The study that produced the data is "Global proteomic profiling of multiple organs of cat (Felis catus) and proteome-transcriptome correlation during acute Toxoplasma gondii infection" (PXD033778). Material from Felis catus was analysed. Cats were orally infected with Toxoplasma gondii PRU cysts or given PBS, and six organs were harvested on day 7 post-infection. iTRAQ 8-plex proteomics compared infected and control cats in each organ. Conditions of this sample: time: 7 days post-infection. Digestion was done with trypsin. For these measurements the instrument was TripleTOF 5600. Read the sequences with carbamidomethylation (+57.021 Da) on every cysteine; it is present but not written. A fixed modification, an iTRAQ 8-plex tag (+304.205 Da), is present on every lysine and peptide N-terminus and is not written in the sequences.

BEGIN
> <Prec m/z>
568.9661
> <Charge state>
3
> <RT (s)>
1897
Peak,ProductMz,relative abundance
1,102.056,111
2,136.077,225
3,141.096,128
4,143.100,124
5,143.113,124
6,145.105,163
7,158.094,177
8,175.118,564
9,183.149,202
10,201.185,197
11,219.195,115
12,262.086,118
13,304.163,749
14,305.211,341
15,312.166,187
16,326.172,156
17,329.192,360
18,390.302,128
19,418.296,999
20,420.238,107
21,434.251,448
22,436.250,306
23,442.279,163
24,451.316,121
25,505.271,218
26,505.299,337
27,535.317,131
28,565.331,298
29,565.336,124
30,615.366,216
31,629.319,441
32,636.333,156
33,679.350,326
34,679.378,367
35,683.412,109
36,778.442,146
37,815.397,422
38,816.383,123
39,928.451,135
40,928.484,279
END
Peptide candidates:
1. EAMEQELQIPGR (firm)
Modified residues: only the fixed ones
Error: -3.2 ppm
Explained intensity: 29%
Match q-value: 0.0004
Labelled peaks: y1 = 175.118, y3 = 329.192, y4 = 442.279, y6 = 683.412, b1 = 434.251, b2 = 505.299, b3 = 636.333, y1-NH3 = 158.094, y3-NH3 = 312.166, imm(E) = 102.056, whole tag = 305.211